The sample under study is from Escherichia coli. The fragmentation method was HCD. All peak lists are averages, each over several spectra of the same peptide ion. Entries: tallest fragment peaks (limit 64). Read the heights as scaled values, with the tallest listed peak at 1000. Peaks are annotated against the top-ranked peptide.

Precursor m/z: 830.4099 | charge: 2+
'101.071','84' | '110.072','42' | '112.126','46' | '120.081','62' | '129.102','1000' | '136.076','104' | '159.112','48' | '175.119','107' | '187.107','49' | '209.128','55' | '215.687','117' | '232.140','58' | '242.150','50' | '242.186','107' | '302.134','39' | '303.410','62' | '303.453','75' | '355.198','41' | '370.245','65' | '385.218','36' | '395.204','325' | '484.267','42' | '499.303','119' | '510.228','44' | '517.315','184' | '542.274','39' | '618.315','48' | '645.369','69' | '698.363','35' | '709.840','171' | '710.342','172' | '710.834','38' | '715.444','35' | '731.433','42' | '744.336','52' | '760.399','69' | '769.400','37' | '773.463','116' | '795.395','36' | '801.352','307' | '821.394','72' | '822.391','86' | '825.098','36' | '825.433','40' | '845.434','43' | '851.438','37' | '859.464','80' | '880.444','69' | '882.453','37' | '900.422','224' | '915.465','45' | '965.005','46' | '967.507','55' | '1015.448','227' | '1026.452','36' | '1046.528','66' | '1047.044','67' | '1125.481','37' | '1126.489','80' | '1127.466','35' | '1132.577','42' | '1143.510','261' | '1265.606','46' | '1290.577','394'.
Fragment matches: y1 (175.119), y2 (232.140), y3 (395.204), y4 (510.228), y6 (744.336), y7 (801.352), y8 (900.422), y9 (1015.448), y10 (1143.510), y11 (1290.577), y12^2 (709.840), b3 (242.150), b4 (370.245), b5 (517.315), b6 (645.369), b7 (760.399), b8 (859.464), b12 (1265.606), y10-NH3 (1126.489), b5-H2O (499.303), b11-H2O (1132.577), a2 (101.071), int. LK (242.186), immonium F (120.081), immonium Y (136.076), y12^2 iso1 (710.342), y12^2 iso2 (710.834)
Leading candidate: AGLKFQDVGSFDYGR
Estimated probability: 0.99
Calculated monoisotopic mass: 1658.8053 Da
Share of listed intensity explained: 55%
From protein: Outer membrane porin C (ompC, P06996)
Location: 99-113
Order taken from the database: A1-L3, S10-F11